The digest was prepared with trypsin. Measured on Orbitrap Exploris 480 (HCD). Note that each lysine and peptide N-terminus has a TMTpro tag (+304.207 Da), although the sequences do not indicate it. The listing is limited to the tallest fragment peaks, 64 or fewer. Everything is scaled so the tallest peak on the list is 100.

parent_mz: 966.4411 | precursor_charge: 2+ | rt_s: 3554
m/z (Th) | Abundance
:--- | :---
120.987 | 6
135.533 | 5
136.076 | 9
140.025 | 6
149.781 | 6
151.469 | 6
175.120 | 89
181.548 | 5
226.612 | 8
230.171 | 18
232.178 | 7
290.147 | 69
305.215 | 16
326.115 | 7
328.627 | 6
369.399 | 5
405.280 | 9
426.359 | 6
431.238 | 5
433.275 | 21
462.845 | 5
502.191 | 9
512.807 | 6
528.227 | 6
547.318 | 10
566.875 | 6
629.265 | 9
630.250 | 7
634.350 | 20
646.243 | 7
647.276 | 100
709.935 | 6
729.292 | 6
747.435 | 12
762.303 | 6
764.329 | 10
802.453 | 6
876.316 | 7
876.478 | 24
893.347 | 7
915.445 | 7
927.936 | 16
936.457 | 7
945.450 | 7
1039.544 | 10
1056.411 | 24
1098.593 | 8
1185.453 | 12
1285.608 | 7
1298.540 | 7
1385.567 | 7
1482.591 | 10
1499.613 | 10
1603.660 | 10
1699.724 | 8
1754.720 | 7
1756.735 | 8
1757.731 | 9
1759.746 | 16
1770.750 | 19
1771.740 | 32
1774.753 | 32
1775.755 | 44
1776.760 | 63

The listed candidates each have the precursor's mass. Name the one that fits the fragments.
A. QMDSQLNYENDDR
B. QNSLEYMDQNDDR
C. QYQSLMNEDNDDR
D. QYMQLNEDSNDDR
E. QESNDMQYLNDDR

Which one? B, QNSLEYMDQNDDR. For the b and y ions, the match counts are 5 for A, 17 for B, 5 for C, 5 for D and 5 for E.

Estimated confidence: 99%
Marked peaks:
136.076 → Imm-Y
175.120 → y1
290.147 → y2
305.215 → whole tag
405.280 → a1
433.275 → b1
502.191 → y4-NH3
547.318 → b2
629.265 → y5-H2O
630.250 → y5-NH3
634.350 → b3
647.276 → y5
747.435 → b4
762.303 → y6
876.316 → y7-NH3
876.478 → b5
893.347 → y7
1039.544 → b6
1056.411 → y8
1185.453 → y9
1285.608 → b8
1298.540 → y10
1385.567 → y11
1482.591 → y12-NH3
1499.613 → y12